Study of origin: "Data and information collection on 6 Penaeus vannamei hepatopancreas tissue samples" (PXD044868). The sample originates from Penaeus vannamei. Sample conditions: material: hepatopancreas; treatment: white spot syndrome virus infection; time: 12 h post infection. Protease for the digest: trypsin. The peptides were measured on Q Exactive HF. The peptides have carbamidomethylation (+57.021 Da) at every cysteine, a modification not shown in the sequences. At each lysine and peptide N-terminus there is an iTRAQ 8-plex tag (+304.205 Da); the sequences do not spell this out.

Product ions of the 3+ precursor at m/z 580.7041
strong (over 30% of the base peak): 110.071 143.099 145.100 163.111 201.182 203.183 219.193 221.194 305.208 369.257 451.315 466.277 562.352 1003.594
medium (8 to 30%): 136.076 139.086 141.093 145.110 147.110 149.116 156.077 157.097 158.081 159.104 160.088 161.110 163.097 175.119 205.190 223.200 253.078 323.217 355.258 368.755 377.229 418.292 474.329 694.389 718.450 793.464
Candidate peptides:
1) KPIVVEPPPR (0.99)
Modified residues: only the fixed ones; Monoisotopic mass: 1739.0919 Da; Error: -0.8 ppm; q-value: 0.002; Neutral mass: 1739.090 Da; Peptide ends: one end was not made by the enzyme; Stretches of unproven order: P2-I3, V5-E6
Identified fragments: 175.12 is y1 | 466.28 is y4 | 694.39 is y6 | 793.46 is y7 | 1003.59 is y9 | 369.26 is b1^2+ | 474.33 is b3^2+